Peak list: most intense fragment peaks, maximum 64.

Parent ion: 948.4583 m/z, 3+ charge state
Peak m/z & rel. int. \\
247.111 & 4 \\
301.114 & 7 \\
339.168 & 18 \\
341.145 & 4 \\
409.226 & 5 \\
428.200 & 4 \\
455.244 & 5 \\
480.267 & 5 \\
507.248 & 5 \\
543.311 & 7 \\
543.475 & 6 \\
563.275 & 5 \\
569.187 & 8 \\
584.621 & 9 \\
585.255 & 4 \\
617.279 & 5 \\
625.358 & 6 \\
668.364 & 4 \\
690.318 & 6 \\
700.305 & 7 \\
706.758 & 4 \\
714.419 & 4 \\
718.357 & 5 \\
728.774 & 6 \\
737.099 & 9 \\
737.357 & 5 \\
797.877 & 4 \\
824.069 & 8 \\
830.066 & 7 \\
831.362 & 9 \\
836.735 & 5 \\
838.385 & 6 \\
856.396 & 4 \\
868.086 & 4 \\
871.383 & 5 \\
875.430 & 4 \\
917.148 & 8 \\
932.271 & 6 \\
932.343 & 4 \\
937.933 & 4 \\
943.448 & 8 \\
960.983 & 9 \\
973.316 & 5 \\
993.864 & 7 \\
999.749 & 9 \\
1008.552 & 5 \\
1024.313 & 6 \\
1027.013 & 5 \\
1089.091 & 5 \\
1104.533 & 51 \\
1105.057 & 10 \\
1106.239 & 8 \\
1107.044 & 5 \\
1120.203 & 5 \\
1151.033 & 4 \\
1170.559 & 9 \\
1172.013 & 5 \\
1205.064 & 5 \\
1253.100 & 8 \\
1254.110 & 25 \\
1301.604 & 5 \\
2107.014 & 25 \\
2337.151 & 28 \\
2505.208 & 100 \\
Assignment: (pyro)-QLNPAETGEM(ox)VDGDRLEWLFGPLEK
P(correct): 90%
Elemental formula: C126H191N31O42S; Explained intensity: 46%; Bonds covered: 6 of 24; Order not shown by the fragments: Q1-N3, P4-A5, G8-E9, M10-F20, G21-K25
Interpreted peaks: 543.311 y5; 960.983 y16++; 2107.014 y18 +GE; 1104.533 y19++ +T; 2337.151 y20 +E; 2505.208 y22 +PA; 1253.100 y22++; 339.168 b3 +(pyro)-QLN; 507.248 b5 +PA; 737.357 b7 +ET; 1151.033 b20++; 1301.604 y23-NH3++; 247.111 int(M(ox)V); 585.255 int(PAETGE)

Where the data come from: The enzyme used for digestion was trypsin. Acquisition was done on timsTOF Pro.